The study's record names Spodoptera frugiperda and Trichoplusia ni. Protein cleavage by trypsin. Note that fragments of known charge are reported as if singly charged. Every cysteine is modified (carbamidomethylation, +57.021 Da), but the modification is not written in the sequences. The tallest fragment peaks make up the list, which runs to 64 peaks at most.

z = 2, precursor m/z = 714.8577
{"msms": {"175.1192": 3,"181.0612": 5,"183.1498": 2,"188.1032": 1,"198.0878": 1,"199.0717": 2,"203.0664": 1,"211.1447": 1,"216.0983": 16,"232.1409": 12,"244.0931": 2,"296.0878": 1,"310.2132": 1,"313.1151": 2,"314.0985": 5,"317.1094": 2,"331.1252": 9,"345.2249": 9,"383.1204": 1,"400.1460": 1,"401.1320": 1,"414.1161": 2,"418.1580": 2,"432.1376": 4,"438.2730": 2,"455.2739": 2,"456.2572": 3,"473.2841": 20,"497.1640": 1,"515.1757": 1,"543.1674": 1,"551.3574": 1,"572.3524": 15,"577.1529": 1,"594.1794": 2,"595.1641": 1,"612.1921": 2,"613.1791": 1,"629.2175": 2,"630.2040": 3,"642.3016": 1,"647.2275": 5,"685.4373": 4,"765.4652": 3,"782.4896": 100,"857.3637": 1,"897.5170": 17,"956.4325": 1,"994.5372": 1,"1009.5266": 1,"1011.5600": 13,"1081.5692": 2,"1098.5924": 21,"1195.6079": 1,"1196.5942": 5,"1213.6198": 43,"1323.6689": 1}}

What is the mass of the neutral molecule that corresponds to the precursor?
Neutral mass: 1427.701 Da; formula: (m/z − 1.00728) × 2.

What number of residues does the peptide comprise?
13 residues long.

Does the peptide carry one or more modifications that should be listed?
No reportable modification.

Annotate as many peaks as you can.
175.1192,y1
232.1409,y2
345.2249,y3
473.2841,y4
572.3524,y5
685.4373,y6
782.4896,y7
897.5170,y8
1011.5600,y9
1098.5924,y10
1213.6198,y11
216.0983,b2
331.1252,b3
418.1580,b4
647.2275,b6
857.3637,b8
956.4325,b9
455.2739,y4-H2O
456.2572,y4-NH3
765.4652,y7-NH3
994.5372,y9-NH3
1081.5692,y10-NH3
1195.6079,y11-H2O
1196.5942,y11-NH3
1323.6689,y12-H2O
198.0878,b2-H2O
199.0717,b2-NH3
313.1151,b3-H2O
314.0985,b3-NH3
400.1460,b4-H2O
401.1320,b4-NH3
515.1757,b5-NH3
629.2175,b6-H2O
630.2040,b6-NH3
188.1032,a2
183.1498,int(PI-CO)
203.0664,int(DS)
211.1447,int(PI)
244.0931,int(QD)
310.2132,int(PIV)
317.1094,int(DSN)
432.1376,int(DSND)
438.2730,int(PIVQ)
551.3574,int(PIVQI)

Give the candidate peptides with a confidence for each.
1) SQDSNDPIVQIGR	very strong, 99%

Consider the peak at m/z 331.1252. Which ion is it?
The identity of the m/z 331.1252 peak is b3: the first 3 residues (SQD), charge 1+.

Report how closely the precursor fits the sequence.
The calculated m/z is 714.8575, so the error is +0.3 ppm.